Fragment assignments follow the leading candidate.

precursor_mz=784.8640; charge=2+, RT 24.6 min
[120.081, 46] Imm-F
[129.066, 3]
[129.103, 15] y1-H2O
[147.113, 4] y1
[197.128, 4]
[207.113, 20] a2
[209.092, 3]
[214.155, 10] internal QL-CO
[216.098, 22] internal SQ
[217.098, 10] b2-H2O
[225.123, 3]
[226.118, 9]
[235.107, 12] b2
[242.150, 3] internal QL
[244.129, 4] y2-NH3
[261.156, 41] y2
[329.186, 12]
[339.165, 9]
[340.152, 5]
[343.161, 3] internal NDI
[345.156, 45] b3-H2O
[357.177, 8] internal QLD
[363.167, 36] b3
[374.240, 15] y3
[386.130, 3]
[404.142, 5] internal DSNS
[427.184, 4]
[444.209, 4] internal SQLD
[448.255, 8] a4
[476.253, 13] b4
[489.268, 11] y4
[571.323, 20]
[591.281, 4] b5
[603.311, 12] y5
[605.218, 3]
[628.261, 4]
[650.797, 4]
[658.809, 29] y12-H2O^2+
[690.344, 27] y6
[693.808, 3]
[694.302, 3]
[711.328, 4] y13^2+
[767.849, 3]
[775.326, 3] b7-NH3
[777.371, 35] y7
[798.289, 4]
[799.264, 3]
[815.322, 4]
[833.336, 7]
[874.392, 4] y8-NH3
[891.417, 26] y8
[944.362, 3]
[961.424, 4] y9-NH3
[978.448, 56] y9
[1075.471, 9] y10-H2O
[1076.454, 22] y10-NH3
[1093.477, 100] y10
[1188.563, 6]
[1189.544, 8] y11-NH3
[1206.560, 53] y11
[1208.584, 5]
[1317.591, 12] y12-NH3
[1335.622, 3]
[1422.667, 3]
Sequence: FSQLDSNSSNDINK (99%)
Formula: C64H101N19O27 | Mass error: +1.3 ppm | Share of listed intensity explained: 85% | Bond coverage: 13 of 13 | Protein match: SPARC-related modular calcium-binding protein 1 (SMOC1, Q9H4F8) | Species: Homo sapiens

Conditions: Sample origin: Homo sapiens. Ion dissociation was performed by HCD.